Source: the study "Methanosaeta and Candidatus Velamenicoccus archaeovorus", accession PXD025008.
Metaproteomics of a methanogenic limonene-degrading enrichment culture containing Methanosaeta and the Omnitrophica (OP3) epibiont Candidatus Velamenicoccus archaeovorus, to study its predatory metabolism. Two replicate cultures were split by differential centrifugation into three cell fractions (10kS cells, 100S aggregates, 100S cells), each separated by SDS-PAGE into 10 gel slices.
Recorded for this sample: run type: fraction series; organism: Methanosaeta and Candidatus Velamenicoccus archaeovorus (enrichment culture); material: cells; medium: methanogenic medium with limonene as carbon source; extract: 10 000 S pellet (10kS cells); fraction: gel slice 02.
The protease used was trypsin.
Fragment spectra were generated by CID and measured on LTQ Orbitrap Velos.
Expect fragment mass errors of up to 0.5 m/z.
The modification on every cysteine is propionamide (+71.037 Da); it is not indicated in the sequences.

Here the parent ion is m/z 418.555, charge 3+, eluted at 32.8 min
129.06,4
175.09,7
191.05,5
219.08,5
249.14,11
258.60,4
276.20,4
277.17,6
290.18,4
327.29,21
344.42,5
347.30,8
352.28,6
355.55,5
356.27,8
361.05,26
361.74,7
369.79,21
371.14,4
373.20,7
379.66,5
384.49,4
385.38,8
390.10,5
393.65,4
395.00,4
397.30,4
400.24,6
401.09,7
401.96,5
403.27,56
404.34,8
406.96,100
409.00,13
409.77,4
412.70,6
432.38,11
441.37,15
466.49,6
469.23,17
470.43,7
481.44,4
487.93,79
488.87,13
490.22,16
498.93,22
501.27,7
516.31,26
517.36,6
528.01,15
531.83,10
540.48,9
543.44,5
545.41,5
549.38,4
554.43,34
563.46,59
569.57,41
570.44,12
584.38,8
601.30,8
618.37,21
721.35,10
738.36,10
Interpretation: KEDIDHILDR
Reliability: near certain, 99%
Close rivals: none close
Mods: none | Calculated mass: 1252.6412 Da | Explained intensity: 39% | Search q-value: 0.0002 | Observed mass: 1252.643 Da
Matched peaks:
129.06,4 ?
175.09,7 y1
191.05,5 ?
219.08,5 ?
249.14,11 ?
258.60,4 ?
276.20,4 ?
277.17,6 ?
290.18,4 y2
327.29,21 y5++
344.42,5 ?
347.30,8 ?
352.28,6 ?
355.55,5 ?
356.27,8 ?
361.05,26 ?
361.74,7 ?
369.79,21 b6++
371.14,4 ?
373.20,7 b3
379.66,5 ?
384.49,4 ?
385.38,8 ?
390.10,5 ?
393.65,4 ?
395.00,4 ?
397.30,4 ?
400.24,6 ?
401.09,7 ?
401.96,5 ?
403.27,56 y3
404.34,8 y3 M+1
406.96,100 ?
409.00,13 ?
409.77,4 ?
412.70,6 ?
432.38,11 y7-H2O++
441.37,15 y7++
466.49,6 ?
469.23,17 b4-NH3
470.43,7 ?
481.44,4 ?
487.93,79 ?
488.87,13 ?
490.22,16 ?
498.93,22 y8++
501.27,7 ?
516.31,26 y4
517.36,6 y4 M+1
528.01,15 ?
531.83,10 ?
540.48,9 b9++
543.44,5 ?
545.41,5 ?
549.38,4 ?
554.43,34 y9-H2O++
563.46,59 y9++
569.57,41 ?
570.44,12 ?
584.38,8 ?
601.30,8 b5
618.37,21 ?
721.35,10 ?
738.36,10 b6